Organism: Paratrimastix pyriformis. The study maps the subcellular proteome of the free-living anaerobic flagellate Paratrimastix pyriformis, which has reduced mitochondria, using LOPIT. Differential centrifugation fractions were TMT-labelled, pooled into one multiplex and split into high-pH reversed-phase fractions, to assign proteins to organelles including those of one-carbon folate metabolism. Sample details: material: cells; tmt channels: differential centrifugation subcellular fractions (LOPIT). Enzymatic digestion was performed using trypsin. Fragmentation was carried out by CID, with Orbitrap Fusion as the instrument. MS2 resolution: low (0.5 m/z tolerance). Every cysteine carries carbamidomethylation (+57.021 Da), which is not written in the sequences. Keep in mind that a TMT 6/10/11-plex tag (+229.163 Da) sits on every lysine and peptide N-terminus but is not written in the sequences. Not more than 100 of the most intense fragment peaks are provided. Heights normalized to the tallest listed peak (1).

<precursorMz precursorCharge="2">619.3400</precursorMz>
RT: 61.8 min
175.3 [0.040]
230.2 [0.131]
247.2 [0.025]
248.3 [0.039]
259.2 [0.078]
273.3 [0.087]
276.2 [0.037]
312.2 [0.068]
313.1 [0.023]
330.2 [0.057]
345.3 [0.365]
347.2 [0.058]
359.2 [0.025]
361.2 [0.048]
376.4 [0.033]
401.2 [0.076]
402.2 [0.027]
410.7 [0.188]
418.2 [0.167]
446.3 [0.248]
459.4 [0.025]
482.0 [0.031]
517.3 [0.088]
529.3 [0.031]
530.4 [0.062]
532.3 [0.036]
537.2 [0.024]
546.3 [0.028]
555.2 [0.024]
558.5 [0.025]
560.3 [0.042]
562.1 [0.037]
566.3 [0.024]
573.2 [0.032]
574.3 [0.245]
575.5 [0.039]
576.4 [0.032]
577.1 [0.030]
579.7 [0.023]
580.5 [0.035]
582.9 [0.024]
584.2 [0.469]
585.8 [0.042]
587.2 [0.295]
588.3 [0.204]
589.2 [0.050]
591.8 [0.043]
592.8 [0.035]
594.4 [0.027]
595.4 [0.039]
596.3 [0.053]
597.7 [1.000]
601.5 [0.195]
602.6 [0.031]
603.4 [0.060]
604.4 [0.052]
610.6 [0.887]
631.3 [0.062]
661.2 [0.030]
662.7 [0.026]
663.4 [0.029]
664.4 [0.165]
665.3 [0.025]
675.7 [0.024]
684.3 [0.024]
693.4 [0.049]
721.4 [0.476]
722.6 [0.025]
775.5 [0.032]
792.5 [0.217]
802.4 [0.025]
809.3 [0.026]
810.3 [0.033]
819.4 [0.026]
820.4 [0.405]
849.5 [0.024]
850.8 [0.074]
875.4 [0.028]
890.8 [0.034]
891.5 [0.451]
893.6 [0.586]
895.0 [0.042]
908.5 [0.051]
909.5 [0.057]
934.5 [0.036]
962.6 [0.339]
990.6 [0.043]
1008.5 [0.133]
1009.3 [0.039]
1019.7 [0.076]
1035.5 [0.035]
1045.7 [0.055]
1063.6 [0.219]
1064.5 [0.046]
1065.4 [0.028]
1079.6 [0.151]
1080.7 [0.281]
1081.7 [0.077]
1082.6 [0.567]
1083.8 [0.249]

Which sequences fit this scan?
#1 DTQFVAATR | high, 99%

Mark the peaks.
175.3 y1, 276.2 y2, 330.2 y3-NH3, 345.3 b1, 347.2 y3, 401.2 y4-NH3, 402.2 y4-NH3 M+1, 418.2 y4, 446.3 b2, 517.3 y5, 546.3 a3, 574.3 b3, 575.5 b3 M+1, 610.6 p-H2O++, 664.4 y6, 665.3 y6 M+1, 693.4 a4, 721.4 b4, 775.5 y7-NH3, 792.5 y7, 802.4 b5-H2O, 820.4 b5, 891.5 b6, 893.6 y8, 934.5 a7, 962.6 b7, 1063.6 b8, 1064.5 b8 M+1

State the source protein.
Formimidoyltransferase-cyclodeaminase (PAPYR_10839, A0ABQ8U6W1), residues 499 to 507.

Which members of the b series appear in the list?
b1, b2, b3, b4, b5, b6, b7 and b8.

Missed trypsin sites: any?
None were missed.